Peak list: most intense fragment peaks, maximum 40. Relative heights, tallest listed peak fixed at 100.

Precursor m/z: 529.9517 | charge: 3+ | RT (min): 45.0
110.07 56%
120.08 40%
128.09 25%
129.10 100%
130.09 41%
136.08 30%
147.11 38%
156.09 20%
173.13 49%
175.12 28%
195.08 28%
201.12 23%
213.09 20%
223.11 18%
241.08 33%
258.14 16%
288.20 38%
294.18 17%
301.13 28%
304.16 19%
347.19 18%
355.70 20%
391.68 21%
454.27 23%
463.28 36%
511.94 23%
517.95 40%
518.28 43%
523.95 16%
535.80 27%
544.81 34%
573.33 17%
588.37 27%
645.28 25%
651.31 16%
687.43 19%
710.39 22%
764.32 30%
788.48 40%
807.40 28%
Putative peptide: QEEIYHTVLKAEK
Est. probability: 99%
Not ruled out: nothing close
Mods: none
Mass error: +1.8 ppm
Share of listed intensity explained: 59%
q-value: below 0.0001
Measured neutral mass: 1586.833 Da
Order not shown by the fragments: Q1-I4, L9-K10, A11-E12
Peak identities:
y1-H2O 129.10
immonium H 110.07
TV-CO internal 173.13
y1-NH3 130.09
y7 788.48
y1 147.11
y8++ 463.28
y9++ 544.81
b2-NH3 241.08
immonium Y 136.08
YH internal 301.13
y5 588.37
y9-H2O++ 535.80
b5-H2O 645.28
TV internal 201.12
y8-H2O++ 454.27
b6-H2O++ 391.68
y6 687.43
y3 347.19
parent-H2O+++ 523.95
y2-H2O 258.14

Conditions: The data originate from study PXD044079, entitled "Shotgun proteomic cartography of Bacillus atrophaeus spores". The origin of the sample is Bacillus atrophaeus ATCC 9372. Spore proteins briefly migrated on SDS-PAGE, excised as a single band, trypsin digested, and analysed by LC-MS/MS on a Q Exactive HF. The sample: strain: ATCC 9372; material: spores; extract: SDS-PAGE single band, trypsin digest. The proteins had been digested by trypsin. Acquired on Q Exactive HF.